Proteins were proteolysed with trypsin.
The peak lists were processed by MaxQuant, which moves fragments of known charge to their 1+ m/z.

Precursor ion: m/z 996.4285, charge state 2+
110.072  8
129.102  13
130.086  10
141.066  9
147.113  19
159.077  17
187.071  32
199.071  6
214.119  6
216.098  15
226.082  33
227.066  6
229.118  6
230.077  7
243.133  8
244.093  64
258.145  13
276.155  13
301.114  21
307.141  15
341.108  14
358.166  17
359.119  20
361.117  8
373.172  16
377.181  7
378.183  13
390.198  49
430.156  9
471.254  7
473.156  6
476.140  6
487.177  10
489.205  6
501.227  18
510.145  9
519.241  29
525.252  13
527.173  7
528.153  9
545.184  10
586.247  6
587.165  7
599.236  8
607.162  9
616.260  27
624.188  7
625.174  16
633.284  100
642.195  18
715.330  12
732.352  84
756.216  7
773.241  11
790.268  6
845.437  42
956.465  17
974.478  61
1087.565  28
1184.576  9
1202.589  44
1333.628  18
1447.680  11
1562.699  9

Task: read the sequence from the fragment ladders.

Neutral mass 1990.842 Da (precursor m/z 996.4285, 2+).

Starting from water plus a proton (19.018), the y series reads from the C-terminus:
y1 147.113: +128.095 = K
y2 276.155: +129.042 = E
y3 390.198: +114.043 = N
y4 519.241: +129.043 = E
y5 633.284: +114.043 = N
y6 732.352: +99.068 = V
y7 845.437: +113.085 = L/I
y8 974.478: +129.041 = E
y9 1087.565: +113.087 = L/I
y10 1202.589: +115.024 = D
y11 1333.628: +131.039 = M
y12 1447.680: +114.052 = N
y13 1562.699: +115.019 = D
From the final y ion to the full peptide (MH+): 429.15 = an unread stretch

For the b series, read from the N-terminus and start from a proton (1.007):
b 187.071: +186.064 = perhaps W, or A + D, or E + G (order unknown)
b 301.114: +114.043 = N
b 430.156: +129.042 = E
b 545.184: +115.028 = D
b 790.268: +245.084 = perhaps M + N (order unknown)

Together the steps give [186.064 Da]NEDNMDLELVNENEK, with each open stretch written as its mass. Mass does not tell L from I, so L stands for either.

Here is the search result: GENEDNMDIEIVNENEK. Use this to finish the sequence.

186.064 Da is GE, whose residues add up to 186.064.
The whole peptide comes to 1990.843 Da, against 1990.842 measured.

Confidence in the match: 99%
Matched peaks: y1-H2O = 129.102, y1-NH3 = 130.086, y1 = 147.113, a2 = 159.077, b2 = 187.071, internal VN = 214.119, internal EN-CO = 216.098, internal EN-H2O = 226.082, internal DI = 229.118, internal DN = 230.077, internal IE = 243.133, internal EN = 244.093, y2-H2O = 258.145, y2 = 276.155, b3 = 301.114, internal NED-H2O = 341.108, internal NED = 359.119, internal DNM = 361.117, y3-NH3 = 373.172, y3 = 390.198, b4 = 430.156, internal NENE = 487.177, internal MDIE = 489.205, y4-H2O = 501.227, y4 = 519.241, b5-H2O = 527.173, b5-NH3 = 528.153, b5 = 545.184, y5-NH3 = 616.260, y5 = 633.284, b6-NH3 = 642.195, y6-NH3 = 715.330, y6 = 732.352, b7-NH3 = 773.241, b7 = 790.268, y7 = 845.437, y8-H2O = 956.465, y8 = 974.478, y9 = 1087.565, y10-H2O = 1184.576, y10 = 1202.589, y11 = 1333.628, y12 = 1447.680, y13 = 1562.699